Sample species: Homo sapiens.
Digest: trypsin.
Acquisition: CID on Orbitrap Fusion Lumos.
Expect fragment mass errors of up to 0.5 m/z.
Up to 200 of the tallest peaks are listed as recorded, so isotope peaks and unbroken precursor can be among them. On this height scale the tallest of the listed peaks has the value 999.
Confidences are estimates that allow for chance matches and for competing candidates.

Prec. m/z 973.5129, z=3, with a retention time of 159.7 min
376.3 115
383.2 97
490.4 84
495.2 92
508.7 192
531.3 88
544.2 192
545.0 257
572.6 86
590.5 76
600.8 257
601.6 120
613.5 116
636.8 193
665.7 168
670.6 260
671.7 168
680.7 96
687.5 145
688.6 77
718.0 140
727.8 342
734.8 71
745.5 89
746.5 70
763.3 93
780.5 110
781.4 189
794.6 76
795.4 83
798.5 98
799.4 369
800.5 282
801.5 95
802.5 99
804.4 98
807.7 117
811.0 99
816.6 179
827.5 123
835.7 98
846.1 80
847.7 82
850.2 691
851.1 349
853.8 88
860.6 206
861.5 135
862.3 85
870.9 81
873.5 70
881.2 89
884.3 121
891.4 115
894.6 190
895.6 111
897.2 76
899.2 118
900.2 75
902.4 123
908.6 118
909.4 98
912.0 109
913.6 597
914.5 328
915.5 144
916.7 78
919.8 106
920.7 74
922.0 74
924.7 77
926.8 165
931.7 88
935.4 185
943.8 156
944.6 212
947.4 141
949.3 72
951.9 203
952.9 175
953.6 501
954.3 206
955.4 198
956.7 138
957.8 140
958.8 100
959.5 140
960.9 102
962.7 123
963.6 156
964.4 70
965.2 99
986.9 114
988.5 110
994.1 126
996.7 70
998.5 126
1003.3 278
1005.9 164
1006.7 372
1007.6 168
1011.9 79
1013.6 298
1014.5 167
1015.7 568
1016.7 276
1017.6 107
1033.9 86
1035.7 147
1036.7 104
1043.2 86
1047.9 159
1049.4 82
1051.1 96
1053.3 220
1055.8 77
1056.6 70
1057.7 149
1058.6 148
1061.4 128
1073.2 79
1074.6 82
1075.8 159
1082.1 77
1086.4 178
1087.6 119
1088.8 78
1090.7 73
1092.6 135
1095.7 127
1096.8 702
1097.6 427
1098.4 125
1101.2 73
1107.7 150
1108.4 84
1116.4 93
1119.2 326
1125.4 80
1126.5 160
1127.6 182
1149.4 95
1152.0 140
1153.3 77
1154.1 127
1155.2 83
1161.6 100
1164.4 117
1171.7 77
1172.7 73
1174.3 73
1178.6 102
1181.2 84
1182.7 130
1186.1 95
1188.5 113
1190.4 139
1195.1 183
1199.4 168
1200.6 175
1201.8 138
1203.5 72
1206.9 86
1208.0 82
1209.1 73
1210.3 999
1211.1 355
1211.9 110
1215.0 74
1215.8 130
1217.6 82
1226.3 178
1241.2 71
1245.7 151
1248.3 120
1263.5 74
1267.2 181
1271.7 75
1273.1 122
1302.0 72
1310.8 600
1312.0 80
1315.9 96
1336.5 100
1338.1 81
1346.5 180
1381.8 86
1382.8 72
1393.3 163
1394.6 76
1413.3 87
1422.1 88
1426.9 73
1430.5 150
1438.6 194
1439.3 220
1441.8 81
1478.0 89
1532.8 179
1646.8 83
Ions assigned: none
Peptide call: not identified
Precursor neutral mass: 2917.517 Da